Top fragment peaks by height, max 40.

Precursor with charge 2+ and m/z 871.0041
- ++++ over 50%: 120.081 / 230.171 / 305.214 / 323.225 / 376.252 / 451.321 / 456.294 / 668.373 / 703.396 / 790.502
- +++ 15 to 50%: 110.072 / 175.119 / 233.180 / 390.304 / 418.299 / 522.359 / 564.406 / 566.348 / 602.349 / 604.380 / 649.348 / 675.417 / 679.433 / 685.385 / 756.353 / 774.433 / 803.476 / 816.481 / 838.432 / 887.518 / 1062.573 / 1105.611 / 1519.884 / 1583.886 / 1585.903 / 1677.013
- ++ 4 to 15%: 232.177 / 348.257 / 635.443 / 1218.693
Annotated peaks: 451.321 y1 +K(+304.21), 566.348 y2 +D, 679.433 y3 +I, 418.299 b1 +(+304.21)-L, 604.380 b2 +W, 675.417 b3 +A, 803.476 b4 +Q, 1062.573 b6 +MQ, 390.304 a1, 305.214 cleaved tag
Possible peptides:
1. (+304.21)-LWAQMQIDK(+304.21): 99%
Matched intensity: 25%
Bond coverage: 7 of 8
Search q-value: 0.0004
Taxon: Homo sapiens

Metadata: The material is from Homo sapiens. Proteins were subjected to digestion with trypsin. Source instrument: Q Exactive HF-X. Fragment m/z values are singly charged equivalents where a charge could be assigned, and as recorded otherwise.